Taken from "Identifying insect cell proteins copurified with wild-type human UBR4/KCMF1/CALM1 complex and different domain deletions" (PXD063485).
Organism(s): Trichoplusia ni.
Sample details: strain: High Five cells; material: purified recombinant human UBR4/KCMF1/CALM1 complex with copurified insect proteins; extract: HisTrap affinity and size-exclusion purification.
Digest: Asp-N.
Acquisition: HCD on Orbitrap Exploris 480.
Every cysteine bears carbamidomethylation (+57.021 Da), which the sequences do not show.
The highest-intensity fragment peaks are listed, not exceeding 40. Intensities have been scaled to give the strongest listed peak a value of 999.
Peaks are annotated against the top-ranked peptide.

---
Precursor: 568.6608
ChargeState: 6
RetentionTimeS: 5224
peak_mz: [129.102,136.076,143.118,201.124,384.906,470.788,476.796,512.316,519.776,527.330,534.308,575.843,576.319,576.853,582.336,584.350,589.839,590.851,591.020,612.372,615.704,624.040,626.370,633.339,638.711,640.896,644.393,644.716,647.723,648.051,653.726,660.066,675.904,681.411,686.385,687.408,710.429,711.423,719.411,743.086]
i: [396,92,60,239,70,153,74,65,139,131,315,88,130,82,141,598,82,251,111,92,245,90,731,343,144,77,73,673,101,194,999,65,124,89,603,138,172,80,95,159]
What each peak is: b(11)++ 626.370 | b(17)+++ 644.716 | y(17)+++ 686.385 | y(10)-H3PO4++ 584.350 | y(10)++ 633.339 | b(9)++ 534.308 | b(10)++ 590.851 | b(16)+++ 615.704 | a(2) 201.124 | y(19)+++ 743.086 | y(8)-H3PO4++ 470.788 | b(10)-NH3++ 582.336 | y(8)++ 519.776 | y(9)-H3PO4++ 527.330 | y(9)++ 576.319 | b(12)++ 675.904 | y(18)+++ 719.411 | y(11)-H3PO4++ 640.896 | int(ILER) 512.316
Matches:
- DIKKVKPEEIAVPRLQSPLNILERRKS(ph)VA (80%)